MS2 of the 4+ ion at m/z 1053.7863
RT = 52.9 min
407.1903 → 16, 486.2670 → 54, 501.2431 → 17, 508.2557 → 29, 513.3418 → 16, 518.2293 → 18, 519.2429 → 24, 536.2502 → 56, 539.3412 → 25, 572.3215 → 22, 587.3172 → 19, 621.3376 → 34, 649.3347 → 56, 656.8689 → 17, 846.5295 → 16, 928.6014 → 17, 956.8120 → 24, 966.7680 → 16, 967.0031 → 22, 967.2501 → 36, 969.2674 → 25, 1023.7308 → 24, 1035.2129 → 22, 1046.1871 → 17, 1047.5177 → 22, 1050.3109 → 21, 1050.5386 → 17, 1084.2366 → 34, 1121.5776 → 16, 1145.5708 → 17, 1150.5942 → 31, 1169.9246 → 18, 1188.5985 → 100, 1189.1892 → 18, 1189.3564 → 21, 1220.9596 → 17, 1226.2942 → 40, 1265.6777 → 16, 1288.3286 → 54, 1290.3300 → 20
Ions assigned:
539.3412 y4
1046.1871 y27³⁺
1121.5776 y29³⁺
1150.5942 y30³⁺
1188.5985 y32³⁺
1226.2942 y33³⁺
1288.3286 y34³⁺
536.2502 b4
649.3347 b5
508.2557 a4
621.3376 a5
Ranking:
* YSVWIGGSILASLSTFQQMWISKQEYDEAGPSIVHRK (confidence 60%)

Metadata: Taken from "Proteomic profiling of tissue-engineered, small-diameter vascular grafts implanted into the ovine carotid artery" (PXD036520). Taxonomy: Ovis aries. Proteins were subjected to digestion with trypsin. Run on timsTOF Pro.